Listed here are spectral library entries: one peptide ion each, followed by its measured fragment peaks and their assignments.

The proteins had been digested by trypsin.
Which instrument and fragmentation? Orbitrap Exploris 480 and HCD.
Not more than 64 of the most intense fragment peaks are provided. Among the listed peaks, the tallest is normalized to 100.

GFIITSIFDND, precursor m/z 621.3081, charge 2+
110.071  7.4
120.081  100.0 "imm(F)"
129.102  28.4
130.086  5.4
134.045  10.7 "y1"
136.076  38.1
143.118  10.5
147.113  7.8
171.113  6.7
173.128  10.8 "internal SI-CO"
175.119  10.2
177.102  47.7 "a2"
185.165  5.1
189.051  5.2
197.129  5.9 "internal IT-H2O"
199.181  12.3 "internal II-CO"
201.124  15.5 "internal SI"
205.097  45.2 "b2"
213.050  6.0
214.035  5.7
215.139  14.2 "internal IT"
227.175  11.5 "internal II"
230.077  15.6 "y2-H2O"
231.061  22.3 "y2-NH3"
233.165  10.9 "internal FI-CO"
235.108  11.4 "internal FD-CO"
248.088  30.7 "y2"
261.160  7.8 "internal FI"
263.103  29.5 "internal FD"
266.151  5.7
273.160  13.6
284.161  27.7 "internal ITS-H2O"
302.171  11.2 "internal ITS"
306.145  8.7
310.068  5.2
310.213  4.8
318.181  64.3 "b3"
328.078  10.7
332.206  9.0
346.088  15.2 "y3-NH3"
363.114  8.4 "y3"
376.186  8.5 "internal IFD"
377.145  8.7 "internal FDN"
378.130  5.9
379.235  4.7
387.202  10.3
392.229  4.8
397.244  14.0
415.254  5.0 "internal IITS"
419.229  7.3
431.266  8.6 "b4"
449.239  5.0 "internal TSIF"
475.145  12.8
488.251  8.2
493.156  30.2 "y4-NH3"
500.287  5.3
510.184  17.2 "y4"
532.314  5.4 "b5"
564.265  4.9
573.338  5.8
583.325  5.8
601.335  7.4 "b6-H2O"
602.353  9.7
670.390  9.7
Confidence in the match: near certain